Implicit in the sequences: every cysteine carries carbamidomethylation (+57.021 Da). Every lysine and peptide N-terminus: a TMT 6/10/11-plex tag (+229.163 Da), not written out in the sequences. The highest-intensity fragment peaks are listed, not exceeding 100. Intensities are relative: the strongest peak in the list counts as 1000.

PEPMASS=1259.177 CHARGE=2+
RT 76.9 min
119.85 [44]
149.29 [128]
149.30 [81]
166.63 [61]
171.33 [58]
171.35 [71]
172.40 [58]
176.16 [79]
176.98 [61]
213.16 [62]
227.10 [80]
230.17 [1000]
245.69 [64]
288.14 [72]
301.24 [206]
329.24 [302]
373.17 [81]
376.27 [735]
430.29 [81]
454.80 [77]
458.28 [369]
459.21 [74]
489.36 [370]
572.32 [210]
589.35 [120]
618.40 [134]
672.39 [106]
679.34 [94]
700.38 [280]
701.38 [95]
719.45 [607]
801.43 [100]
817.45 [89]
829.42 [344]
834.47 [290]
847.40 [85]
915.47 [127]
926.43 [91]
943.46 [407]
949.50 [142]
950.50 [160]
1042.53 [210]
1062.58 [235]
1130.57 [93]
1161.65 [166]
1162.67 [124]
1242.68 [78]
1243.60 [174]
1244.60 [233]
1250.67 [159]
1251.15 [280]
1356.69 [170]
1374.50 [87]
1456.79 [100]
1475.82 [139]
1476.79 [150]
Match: VENQENVSNLVIDDTELK - 0.99
Chemical formula: C102[13C]8H183N25[15N]2O39
Calculated mass: 2516.3376 Da
Intensity explained: 74%
Source protein: Adenylyl cyclase-associated protein 1 (Cap1, P40124)
Organism: Mus musculus
Precursor neutral mass: 2516.339 Da
Residues the ladder does not order: S8-N9
What each peak is:
* 376.27 = y1
* 489.36 = y2
* 618.40 = y3
* 719.45 = y4
* 834.47 = y5
* 949.50 = y6
* 1062.58 = y7
* 1161.65 = y8
* 1475.82 = y11
* 329.24 = b1
* 458.28 = b2
* 572.32 = b3
* 700.38 = b4
* 829.42 = b5
* 943.46 = b6
* 1042.53 = b7
* 1243.60 = b9
* 1356.69 = b10
* 817.45 = y5-NH3
* 926.43 = b6-NH3
* 301.24 = a1
* 430.29 = a2
* 801.43 = a5
* 915.47 = a6
* 1250.67 = prec-NH3++
* 213.16 = internal LV
* 459.21 = internal DTEL
* 230.17 = tag ion
* 1244.60 = b9 13C

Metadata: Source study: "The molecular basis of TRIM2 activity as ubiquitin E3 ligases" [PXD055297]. The study covers Homo sapiens and Mus musculus. The sample: method: TMT isobaric labelling, high pH reversed-phase fractionation, nanoLC-MS/MS DDA; fraction: fraction 7. Protease: trypsin. The peptide ions were fragmented by HCD.